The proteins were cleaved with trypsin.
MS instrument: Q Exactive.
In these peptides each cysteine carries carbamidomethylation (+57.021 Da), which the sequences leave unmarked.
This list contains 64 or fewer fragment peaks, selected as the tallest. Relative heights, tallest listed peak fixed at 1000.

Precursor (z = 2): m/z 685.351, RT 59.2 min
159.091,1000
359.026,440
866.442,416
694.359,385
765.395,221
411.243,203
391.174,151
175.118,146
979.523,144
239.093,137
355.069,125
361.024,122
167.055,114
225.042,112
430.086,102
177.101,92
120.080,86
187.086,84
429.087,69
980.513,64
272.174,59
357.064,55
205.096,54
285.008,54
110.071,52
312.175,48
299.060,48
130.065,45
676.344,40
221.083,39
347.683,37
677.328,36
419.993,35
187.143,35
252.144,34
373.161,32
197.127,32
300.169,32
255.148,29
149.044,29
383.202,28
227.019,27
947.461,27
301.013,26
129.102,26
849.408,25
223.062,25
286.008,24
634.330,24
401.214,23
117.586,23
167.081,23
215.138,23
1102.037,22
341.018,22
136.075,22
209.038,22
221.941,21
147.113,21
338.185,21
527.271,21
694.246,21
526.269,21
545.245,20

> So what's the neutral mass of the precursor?
The calculation (m/z − 1.00728) × 2 returns 1368.687 Da.

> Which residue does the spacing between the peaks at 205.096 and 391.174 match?
The spacing comes out at 186.078. That corresponds to tryptophan (W), residue mass 186.079.

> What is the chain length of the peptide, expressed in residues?
12 residues in total.

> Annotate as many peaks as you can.
175.118: y1+ +R; 312.175: y2+ +H; 411.243: y3+ +V; 526.269: y4+ +D; 694.359: y6+ +PA; 347.683: y6++; 765.395: y7+ +A; 383.202: y7++; 866.442: y8+ +T; 979.523: y9+ +L; 205.096: b2+ +GF; 391.174: b3+ +W; 676.344: b6+ +LTA; 677.328: y6-NH3+; 849.408: y8-NH3+; 187.086: b2-H2O+; 373.161: b3-H2O+; 177.101: a2+; 187.143: internal-LT-CO; 197.127: internal-LT-H2O; 215.138: internal-LT; 272.174: internal-WL-CO; 300.169: internal-WL; 401.214: internal-WLT; 110.071: H immonium; 120.080: F immonium; 159.091: W immonium

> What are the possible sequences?
GFWLTAPADVHR - 0.99

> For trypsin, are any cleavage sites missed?
Missed cleavages: none.

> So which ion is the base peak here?
That peak, m/z 159.091, is W immonium: the immonium ion of tryptophan.

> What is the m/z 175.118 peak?
The peak at m/z 175.118 is the ion y1+, which here means the last residue (R), charge 1+.